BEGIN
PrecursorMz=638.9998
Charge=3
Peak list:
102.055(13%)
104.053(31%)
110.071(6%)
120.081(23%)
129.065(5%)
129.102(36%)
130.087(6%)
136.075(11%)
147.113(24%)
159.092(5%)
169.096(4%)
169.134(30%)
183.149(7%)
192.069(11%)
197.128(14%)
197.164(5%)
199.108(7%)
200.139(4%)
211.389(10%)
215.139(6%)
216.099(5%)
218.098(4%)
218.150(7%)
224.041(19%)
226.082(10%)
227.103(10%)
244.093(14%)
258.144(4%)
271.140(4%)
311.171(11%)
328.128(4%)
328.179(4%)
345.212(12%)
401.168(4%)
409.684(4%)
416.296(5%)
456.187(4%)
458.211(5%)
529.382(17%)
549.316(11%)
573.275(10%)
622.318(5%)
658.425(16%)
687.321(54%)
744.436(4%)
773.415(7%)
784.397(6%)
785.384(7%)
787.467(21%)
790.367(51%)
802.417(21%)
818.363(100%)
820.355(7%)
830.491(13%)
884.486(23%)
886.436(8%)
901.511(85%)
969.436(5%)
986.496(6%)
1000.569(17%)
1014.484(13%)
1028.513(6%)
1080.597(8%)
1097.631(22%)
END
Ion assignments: y1 +K 147.11, y3 +LR 416.30, y4 +I 529.38, y5 +E 658.43, y6 +E 787.47, y7 +N 901.51, y9 +PV 1097.63, y9++ 549.32, b4 573.28, b5 +N 687.32, b6 +M 818.36, b6++ 409.68, b7++ +P 458.21, b8 +V 1014.48, y1-H2O 129.10, y1-NH3 130.09, y3-NH3++ 200.14, y7-NH3 884.49, y9-NH3 1080.60, b6-NH3++ 401.17, a6 790.37, int. PV-CO 169.13, int. PV 197.13, int. EN-CO 216.10, int. EN-H2O 226.08, int. EN 244.09, int. PVN 311.17, E immonium 102.06, M immonium 104.05, W immonium 159.09
Candidates, best first: {"WRTENMPVNEEILRK": "99%"}
Bond coverage: 10 of 14
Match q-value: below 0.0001
Precursor neutral mass: 1913.978 Da

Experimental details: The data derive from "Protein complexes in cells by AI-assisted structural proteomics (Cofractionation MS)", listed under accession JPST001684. Biological source: Bacillus subtilis subsp. subtilis str. 168. Experimental condition: strain: 168. Digested with trypsin. Which instrument? Q Exactive.